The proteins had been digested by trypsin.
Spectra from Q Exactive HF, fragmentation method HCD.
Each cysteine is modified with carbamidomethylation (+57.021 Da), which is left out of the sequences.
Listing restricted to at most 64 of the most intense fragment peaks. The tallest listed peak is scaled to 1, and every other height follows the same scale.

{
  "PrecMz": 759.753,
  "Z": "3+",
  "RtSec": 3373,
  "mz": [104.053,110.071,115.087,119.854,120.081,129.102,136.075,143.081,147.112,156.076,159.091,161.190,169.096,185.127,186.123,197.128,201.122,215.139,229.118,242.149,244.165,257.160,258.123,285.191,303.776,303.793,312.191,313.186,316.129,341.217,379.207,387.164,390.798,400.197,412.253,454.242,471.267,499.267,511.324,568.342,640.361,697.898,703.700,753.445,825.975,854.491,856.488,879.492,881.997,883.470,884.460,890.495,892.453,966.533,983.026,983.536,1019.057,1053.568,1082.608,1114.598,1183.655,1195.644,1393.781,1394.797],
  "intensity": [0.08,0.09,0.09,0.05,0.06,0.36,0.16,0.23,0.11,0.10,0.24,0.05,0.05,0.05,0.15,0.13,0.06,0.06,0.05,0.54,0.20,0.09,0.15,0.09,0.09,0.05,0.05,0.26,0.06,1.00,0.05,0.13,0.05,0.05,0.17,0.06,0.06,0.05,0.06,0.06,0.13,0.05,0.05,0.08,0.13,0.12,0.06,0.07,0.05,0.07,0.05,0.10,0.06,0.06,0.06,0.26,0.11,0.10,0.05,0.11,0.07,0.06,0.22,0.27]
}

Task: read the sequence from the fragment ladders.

At charge 3+, a precursor m/z of 759.753 gives a neutral mass of 2276.237 Da.

Beginning at water plus a proton (19.018), read the y ions from the C-terminus:
y1 147.112: +128.094 = K
y2 244.165: +97.053 = P
y3 341.217: +97.052 = P
y4 412.253: +71.036 = A
y5 511.324: +99.071 = V
y6 640.361: +129.037 = E
y7 753.445: +113.084 = L/I
y8 854.491: +101.046 = T
y9 983.536: +129.045 = E
y10 1082.608: +99.072 = V
y11 1183.655: +101.047 = T
y13 1393.781: +210.126 = a gap that fits L/I + P (order open)
Delta mass, final y ion to intact peptide (MH+): 883.46 = a gap that this step does not resolve

b series (read from the N-terminus; start 1.007, a proton):
b2 143.081: +142.074 = perhaps A + A
b3 242.149: +99.068 = V
b4 313.186: +71.037 = A
b5 499.267: +186.081 = W
b? 884.460: +385.193 = a gap that this step does not resolve
b? 1195.644: +311.184 = a gap that this step does not resolve

So far the sequence reads <142.074>VAW<385.193><210.126>TVETLEVAPPK, with masses in place of the unread parts. Each L may be isoleucine.

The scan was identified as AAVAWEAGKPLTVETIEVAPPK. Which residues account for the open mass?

142.074: AA, 142.074 by calculation
385.193: EAGK, 385.196 by calculation
210.126: PL, 210.137 by calculation
Total: 2276.242 Da calculated, 2276.237 Da from the precursor.

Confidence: near certain
Ions assigned: 147.112 y1 | 244.165 y2 | 341.217 y3 | 412.253 y4 | 511.324 y5 | 640.361 y6 | 753.445 y7 | 854.491 y8 | 983.536 y9 | 1082.608 y10 | 1183.655 y11 | 1393.781 y13 | 983.026 y18^2+ | 143.081 b2 | 242.149 b3 | 313.186 b4 | 499.267 b5 | 884.460 b9 | 1195.644 b12 | 129.102 y1-H2O | 115.087 a2 | 285.191 a4 | 471.267 a5 | 169.096 int(AP) | 186.123 int(GK) | 197.128 int(LT-H2O) | 201.122 int(TV) | 215.139 int(LT) | 229.118 int(VE) | 257.160 int(AGK) | 258.123 int(AW) | 312.191 int(PLT) | 316.129 int(WE) | 387.164 int(AWE) | 159.091 W immonium